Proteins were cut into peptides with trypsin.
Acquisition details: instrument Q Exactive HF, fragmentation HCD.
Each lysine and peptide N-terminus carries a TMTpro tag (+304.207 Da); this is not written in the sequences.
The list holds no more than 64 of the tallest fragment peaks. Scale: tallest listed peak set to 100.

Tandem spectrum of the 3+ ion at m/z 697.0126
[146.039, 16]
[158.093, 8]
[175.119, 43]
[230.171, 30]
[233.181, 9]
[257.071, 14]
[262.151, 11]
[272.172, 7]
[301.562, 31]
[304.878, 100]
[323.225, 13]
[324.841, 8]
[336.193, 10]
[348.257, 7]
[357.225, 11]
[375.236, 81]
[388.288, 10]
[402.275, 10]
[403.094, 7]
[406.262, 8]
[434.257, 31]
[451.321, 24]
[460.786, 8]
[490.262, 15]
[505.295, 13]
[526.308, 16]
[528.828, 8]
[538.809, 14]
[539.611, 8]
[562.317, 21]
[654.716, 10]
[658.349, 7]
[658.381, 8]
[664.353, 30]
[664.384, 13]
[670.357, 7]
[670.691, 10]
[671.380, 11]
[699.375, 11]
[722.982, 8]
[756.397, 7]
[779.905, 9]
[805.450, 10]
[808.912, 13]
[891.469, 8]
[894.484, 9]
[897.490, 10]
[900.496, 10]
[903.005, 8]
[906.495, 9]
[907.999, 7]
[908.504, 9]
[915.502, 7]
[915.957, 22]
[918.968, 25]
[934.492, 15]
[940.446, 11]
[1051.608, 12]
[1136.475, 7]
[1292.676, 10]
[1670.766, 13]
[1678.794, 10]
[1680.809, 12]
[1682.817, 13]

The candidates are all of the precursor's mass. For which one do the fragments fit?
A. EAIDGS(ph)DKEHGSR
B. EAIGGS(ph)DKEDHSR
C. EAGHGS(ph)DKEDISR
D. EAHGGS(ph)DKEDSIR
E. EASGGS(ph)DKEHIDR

C fits best. The matched b and y ions number 4 for A, 4 for B, 11 for C, 9 for D and 3 for E.

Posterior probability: 0.99
Peak assignments: y1 175.119 | y2 262.151 | y3 375.236 | y4 490.262 | y6 1051.608 | y6 2+ 526.308 | b1 434.257 | b2 505.295 | b3 562.317 | b4 699.375 | b5 756.397 | y1-NH3 158.093 | y3-H2O 357.225 | y9-H3PO4 1292.676 | b7-H3PO4 940.446 | b10-H3PO4 2+ 808.912 | a1 406.262 | a4 671.380 | precursor-H3PO4 3+ 664.353